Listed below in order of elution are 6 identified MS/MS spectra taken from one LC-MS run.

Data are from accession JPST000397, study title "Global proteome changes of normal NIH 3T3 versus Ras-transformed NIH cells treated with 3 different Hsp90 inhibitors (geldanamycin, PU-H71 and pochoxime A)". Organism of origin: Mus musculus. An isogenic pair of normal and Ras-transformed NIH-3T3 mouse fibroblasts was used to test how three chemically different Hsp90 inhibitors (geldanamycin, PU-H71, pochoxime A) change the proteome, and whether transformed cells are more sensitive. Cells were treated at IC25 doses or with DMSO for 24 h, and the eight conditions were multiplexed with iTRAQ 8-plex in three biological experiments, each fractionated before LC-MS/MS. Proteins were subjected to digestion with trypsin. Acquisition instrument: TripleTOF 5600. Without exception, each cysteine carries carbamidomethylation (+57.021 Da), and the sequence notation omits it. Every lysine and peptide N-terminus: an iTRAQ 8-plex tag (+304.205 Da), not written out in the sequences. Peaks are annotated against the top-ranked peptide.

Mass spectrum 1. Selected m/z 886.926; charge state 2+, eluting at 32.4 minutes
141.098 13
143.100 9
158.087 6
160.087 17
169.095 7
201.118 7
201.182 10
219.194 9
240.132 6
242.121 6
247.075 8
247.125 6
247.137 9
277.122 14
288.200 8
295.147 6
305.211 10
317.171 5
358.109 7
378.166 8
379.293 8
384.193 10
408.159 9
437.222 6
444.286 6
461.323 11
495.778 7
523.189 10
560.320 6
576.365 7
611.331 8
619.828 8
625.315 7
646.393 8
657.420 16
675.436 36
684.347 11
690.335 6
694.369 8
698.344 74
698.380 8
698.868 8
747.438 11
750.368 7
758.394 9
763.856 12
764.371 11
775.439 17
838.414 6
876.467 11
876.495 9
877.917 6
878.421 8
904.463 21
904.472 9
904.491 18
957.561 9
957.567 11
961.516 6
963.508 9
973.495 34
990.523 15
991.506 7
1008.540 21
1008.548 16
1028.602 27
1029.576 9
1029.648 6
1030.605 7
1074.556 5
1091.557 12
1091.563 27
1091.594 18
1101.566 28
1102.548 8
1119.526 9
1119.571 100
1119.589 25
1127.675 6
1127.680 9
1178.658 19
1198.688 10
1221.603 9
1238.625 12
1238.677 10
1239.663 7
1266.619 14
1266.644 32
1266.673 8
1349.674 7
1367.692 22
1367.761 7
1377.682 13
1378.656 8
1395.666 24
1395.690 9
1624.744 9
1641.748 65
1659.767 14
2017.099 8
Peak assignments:
1119.571: b8
698.344: b10++
1641.748: b12
973.495: b7-H2O
1266.644: b9
1101.566: b8-H2O
1367.692: a10
775.439: b5
1377.682: b10-H2O
763.856: b11++
747.438: a5
461.323: b1
523.189: int. FEMD
305.211: cleaved tag
904.472: b6
408.159: int. FEM
1395.690: b10
1624.744: b12-NH3
1102.548: b8-NH3
1378.656: b10-NH3
378.166: y3
646.393: b4
878.421: prec-NH3++
991.506: b7
625.315: b9-NH3++
247.125: y2
877.917: prec-H2O++
Sequences that fit: {"RAGGEESQFEMDI": 0.99}
Protein's organism: Mus musculus

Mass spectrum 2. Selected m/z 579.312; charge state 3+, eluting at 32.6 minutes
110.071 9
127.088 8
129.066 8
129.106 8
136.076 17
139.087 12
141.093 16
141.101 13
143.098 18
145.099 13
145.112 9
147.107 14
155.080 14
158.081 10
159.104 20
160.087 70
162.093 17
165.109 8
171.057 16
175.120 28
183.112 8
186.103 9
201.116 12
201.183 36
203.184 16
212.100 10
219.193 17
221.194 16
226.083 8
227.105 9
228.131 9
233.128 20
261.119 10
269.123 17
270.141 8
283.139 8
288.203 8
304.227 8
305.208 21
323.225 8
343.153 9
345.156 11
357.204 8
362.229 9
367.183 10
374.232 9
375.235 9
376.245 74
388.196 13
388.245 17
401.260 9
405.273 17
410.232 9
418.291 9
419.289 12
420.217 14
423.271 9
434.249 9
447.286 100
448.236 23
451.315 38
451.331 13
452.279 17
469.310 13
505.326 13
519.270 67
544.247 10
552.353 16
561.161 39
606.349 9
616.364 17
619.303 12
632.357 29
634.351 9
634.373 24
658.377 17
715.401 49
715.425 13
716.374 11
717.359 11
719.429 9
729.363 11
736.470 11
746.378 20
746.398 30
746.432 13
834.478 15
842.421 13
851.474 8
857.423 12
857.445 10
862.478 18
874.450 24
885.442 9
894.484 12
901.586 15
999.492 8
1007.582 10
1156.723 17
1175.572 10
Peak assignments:
447.286: b2
376.245: b1
519.270: y4
715.401: b6
746.398: y6
632.357: y5
175.120: y1
874.450: y7
448.236: y3
862.478: b7
269.123: int. PGGG
658.377: b5
834.478: a7
857.423: y7-NH3
419.289: a2
345.156: int. IAC
729.363: y6-NH3
1175.572: y11-NH3
544.247: int. PGGGFQ
283.139: int. APGG
288.203: y2
Sequences that fit: {"AAPGGGFQNIACLR": 0.99}
Protein's organism: Mus musculus

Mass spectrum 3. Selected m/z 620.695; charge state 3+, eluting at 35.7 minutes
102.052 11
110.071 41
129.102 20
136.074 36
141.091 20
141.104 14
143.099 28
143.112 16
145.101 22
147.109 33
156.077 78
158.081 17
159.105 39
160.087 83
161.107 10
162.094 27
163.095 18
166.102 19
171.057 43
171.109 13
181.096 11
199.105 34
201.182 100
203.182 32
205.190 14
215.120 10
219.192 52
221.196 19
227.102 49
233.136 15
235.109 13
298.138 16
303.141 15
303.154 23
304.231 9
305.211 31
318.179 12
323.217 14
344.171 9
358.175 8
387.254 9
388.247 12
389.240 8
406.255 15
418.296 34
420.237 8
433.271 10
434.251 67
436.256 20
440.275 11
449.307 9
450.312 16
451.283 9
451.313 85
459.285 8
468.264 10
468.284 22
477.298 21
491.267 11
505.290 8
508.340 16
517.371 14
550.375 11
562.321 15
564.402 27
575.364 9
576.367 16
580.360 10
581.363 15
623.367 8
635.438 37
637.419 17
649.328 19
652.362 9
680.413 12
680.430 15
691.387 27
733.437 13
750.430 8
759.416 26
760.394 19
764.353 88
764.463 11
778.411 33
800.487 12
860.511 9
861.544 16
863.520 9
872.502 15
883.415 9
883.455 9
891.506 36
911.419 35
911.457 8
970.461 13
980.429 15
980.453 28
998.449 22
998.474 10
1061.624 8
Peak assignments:
451.313: y1
136.074: imm Y
305.211: cleaved tag
508.340: y2
680.430: b3
581.363: b2
623.367: y3
Sequences that fit: {"YIVPM(ox)ITVDGK": 0.90}
Protein's organism: Mus musculus
Another precursor seems to contribute: TAVDSLVAYSVK, charge 3, m/z 621.03; its peaks: b2 477.298, b3 576.367, y3 637.419, y4 800.487, b6 891.506

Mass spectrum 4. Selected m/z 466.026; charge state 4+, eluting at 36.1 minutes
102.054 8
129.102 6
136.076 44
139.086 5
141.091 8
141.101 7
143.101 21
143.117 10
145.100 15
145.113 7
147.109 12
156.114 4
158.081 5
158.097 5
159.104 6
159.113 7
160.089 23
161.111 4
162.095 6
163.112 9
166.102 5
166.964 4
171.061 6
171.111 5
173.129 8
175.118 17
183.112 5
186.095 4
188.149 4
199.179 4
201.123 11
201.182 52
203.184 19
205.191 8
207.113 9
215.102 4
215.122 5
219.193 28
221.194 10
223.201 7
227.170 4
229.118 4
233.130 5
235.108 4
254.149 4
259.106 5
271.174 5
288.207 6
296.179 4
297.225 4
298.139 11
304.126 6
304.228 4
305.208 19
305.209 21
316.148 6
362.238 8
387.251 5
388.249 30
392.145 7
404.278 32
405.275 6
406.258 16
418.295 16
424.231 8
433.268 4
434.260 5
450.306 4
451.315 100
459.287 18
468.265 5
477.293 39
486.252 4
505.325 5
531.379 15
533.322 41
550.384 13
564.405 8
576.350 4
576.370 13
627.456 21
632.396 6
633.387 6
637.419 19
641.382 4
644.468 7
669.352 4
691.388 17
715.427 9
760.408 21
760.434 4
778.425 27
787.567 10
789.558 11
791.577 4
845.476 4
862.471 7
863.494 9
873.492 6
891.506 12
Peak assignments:
451.315: y1
136.076: imm Y
477.293: b2
778.425: b5
760.408: b5-H2O
305.209: cleaved tag
637.419: y3
459.287: b2-H2O
691.388: b4
406.258: b1
576.370: b3
550.384: y2
891.506: b6
298.139: int. DSL-H2O
873.492: b6-H2O
316.148: int. DSL
Sequences that fit: {"TAVDSLVAYSVK": 0.99}
Protein's organism: Mus musculus

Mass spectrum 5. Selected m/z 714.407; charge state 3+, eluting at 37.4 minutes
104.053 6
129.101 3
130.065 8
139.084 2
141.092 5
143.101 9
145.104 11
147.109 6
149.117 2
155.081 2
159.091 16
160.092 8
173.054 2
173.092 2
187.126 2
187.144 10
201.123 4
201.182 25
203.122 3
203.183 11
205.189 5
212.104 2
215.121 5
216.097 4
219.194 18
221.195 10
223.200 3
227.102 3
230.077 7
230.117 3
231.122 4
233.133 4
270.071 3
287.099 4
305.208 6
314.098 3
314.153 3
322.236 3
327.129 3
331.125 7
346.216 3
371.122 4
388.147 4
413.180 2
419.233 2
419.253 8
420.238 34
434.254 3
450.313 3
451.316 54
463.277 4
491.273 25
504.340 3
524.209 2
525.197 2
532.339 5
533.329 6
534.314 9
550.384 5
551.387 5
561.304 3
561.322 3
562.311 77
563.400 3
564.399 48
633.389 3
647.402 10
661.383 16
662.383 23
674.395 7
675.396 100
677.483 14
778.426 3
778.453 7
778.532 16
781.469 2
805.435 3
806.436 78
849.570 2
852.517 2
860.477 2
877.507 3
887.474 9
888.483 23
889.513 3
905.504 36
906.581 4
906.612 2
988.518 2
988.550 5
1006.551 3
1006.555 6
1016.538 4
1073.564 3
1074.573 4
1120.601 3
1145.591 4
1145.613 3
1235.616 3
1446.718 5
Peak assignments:
675.396: b4
806.436: b5
562.311: b3
451.316: y1
564.399: y2
905.504: b6
420.238: b1
491.273: b2
778.532: y4
677.483: y3
647.402: a4
534.314: a3
230.077: int. ND
331.125: int. TND
104.053: imm M
1006.555: b7
988.550: b7-H2O
1446.718: b12-H2O
216.097: int. TN
463.277: a2
287.099: int. NDG
906.581: y6
201.123: int. VT
388.147: int. TNDG
1120.601: b8
877.507: a6
1235.616: b9
849.570: y5
173.054: int. DG
173.092: int. AT
155.081: int. AT-H2O
Sequences that fit: {"DAALMVTNDGATILK": 0.99}
Protein's organism: Mus musculus

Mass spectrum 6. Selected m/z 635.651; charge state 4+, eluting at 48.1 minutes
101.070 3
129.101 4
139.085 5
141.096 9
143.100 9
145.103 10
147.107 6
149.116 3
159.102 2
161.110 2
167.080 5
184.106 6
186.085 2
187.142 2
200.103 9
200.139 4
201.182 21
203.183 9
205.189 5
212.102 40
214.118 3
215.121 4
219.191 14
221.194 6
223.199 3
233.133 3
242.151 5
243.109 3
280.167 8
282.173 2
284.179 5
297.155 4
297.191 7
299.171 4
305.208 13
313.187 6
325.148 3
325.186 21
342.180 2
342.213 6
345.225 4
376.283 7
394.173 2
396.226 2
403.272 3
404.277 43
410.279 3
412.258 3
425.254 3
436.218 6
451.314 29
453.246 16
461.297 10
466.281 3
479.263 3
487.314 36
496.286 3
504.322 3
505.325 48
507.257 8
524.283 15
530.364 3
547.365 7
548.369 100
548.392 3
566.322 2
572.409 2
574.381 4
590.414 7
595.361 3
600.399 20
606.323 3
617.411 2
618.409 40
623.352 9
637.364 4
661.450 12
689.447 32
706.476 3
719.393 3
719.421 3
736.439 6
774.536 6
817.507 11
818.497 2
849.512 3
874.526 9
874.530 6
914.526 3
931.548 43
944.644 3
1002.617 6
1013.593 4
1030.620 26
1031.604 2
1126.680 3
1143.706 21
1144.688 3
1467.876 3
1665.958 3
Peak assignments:
548.369: y2
505.325: b2
931.548: b7
404.277: b1
618.409: b3
212.102: int. PN
487.314: b2-H2O
689.447: b4
451.314: y1
1030.620: b8
325.186: int. LPN
1143.706: b9
600.399: b3-H2O
453.246: int. PNIQ
524.283: int. PNIQA
661.450: y3
817.507: b5
200.103: int. AQ
623.352: int. PNIQAV
590.414: a3
376.283: a1
774.536: y4
313.187: int. IAQ
874.530: b6
1002.617: a8
184.106: int. PN-CO
242.151: int. IQ
299.171: int. QAV
1013.593: b8-NH3
1126.680: b9-NH3
243.109: int. QGG
944.644: y6
214.118: int. GGV
914.526: b7-NH3
101.070: imm Q
1467.876: b12
186.085: int. QG
Sequences that fit: {"VTIAQGGVLPNIQAVLLPK": 0.99}